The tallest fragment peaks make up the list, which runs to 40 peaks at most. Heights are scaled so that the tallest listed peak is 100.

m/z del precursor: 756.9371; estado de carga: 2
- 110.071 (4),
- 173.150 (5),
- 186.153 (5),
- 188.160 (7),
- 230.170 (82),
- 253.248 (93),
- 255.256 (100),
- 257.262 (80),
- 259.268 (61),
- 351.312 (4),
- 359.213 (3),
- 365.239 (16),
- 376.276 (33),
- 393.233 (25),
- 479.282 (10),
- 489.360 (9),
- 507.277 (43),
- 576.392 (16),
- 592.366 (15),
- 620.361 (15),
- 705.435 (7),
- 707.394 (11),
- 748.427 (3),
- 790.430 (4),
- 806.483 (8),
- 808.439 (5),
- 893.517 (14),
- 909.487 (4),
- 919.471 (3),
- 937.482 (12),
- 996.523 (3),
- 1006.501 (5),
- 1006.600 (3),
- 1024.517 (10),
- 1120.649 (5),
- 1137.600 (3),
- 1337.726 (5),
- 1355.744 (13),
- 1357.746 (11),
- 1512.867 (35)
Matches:
1. [TMT6plex]-YNISTESIK[TMT6plex] (confidence 0.99)
Modified residues: a TMT 6/10/11-plex tag on the N-terminus and a TMT 6/10/11-plex tag on K9
Chemical formula: C62[13C]8H115N13[15N]2O21
Bond coverage: 8 of 8
Taxon: Pisum sativum
Order not fixed by the main ion series: none
Peak annotations: 230.170 -> tag ion; 365.239 -> a1; 376.276 -> y1; 393.233 -> b1; 479.282 -> a2; 489.360 -> y2; 507.277 -> b2; 576.392 -> y3; 592.366 -> a3; 620.361 -> b3; 705.435 -> y4; 707.394 -> b4; 748.427 -> parent-NH3^2; 790.430 -> b5-H2O; 806.483 -> y5; 808.439 -> b5; 893.517 -> y6; 909.487 -> a6; 919.471 -> b6-H2O; 937.482 -> b6; 996.523 -> a7; 1006.501 -> b7-H2O; 1006.600 -> y7; 1024.517 -> b7; 1120.649 -> y8; 1137.600 -> b8; 1512.867 -> parent

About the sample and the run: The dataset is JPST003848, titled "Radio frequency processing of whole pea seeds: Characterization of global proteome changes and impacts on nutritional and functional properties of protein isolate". Origin (species): Lathyrus oleraceus subsp. oleraceus. Recorded for this sample: material: seed protein isolate. The proteins underwent trypsin digestion. Analysis was carried out on Q Exactive.